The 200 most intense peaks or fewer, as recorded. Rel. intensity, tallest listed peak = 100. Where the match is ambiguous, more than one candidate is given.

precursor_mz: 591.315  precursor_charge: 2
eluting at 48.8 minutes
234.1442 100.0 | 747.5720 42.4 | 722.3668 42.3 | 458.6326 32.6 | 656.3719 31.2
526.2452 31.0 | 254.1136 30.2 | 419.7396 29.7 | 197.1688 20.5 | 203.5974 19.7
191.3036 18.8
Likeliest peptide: KAM(+15.99)LPVYESK, 90%
Mods: oxidation on M3 | Formula: C53H88N12O16S | Bonds covered: 3 of 9 | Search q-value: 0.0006 | Neutral mass: 1180.615 Da | Residues whose order the peaks leave open: K1-L4, P5-V6, Y7-E8, S9-K10
Interpreted peaks: {"234.1442": "y(2)", "526.2452": "y(4)", "656.3719": "b(6)", "722.3668": "y(6)"}

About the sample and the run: The sample: organism: Synechococcus sp; material: cells; medium: Aquil synthetic seawater. Cleaved with trypsin. Source instrument: Q Exactive.